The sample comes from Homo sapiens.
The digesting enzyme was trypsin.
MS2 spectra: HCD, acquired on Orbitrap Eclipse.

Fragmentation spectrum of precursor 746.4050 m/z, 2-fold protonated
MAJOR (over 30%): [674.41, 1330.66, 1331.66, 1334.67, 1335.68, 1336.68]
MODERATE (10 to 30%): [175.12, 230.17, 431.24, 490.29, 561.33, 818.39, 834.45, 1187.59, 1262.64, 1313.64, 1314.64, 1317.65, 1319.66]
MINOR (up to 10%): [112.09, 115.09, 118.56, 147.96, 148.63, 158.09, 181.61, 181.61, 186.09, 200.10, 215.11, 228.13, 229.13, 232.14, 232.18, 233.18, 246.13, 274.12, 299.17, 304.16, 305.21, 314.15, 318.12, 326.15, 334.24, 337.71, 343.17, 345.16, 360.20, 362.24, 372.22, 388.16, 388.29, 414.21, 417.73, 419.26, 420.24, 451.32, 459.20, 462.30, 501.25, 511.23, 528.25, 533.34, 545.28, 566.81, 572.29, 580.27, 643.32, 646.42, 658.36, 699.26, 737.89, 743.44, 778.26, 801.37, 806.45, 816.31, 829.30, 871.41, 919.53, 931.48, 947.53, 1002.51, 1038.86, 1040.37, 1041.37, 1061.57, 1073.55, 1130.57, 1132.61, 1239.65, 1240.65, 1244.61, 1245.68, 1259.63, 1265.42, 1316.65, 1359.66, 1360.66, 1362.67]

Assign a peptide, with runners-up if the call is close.
[TMTpro]-GGAALC[Carbamidomethyl]LNAQGR, probability 0.99

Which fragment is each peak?
immonium R-NH3: 112.09
y1-NH3: 158.09
y1: 175.12
internal-GAA: 200.10
y2-NH3: 215.11
y2: 232.14
internal-LNA: 299.17
whole tag: 305.21
internal-NAQ: 314.15
a1: 334.24
y3-NH3: 343.17
internal-ALC[Carbamidomethyl]: 345.16
y3: 360.20
b1: 362.24
internal-C[Carbamidomethyl]LN: 388.16
y4-NH3: 414.21
b2: 419.26
y4: 431.24
internal-C[Carbamidomethyl]LNA: 459.20
a3: 462.30
b3: 490.29
internal-LC[Carbamidomethyl]LN: 501.25
y5-NH3: 528.25
a4: 533.34
y5: 545.28
b4: 561.33
a5: 646.42
y6: 658.36
b5: 674.41
precursor-NH3++: 737.89
y7-NH3: 801.37
a6: 806.45
y7: 818.39
b6: 834.45
a7: 919.53
y8: 931.48
b7: 947.53
y9: 1002.51
b8: 1061.57
y10: 1073.55
y11: 1130.57
b9: 1132.61

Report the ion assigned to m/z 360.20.
The annotation at m/z 360.20 is y3, which stands for the last 3 residues (QGR), charge 1+.

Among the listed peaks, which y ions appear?
y1, y2, y3, y4, y5, y6, y7, y8, y9, y10 and y11.

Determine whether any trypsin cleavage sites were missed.
There are none.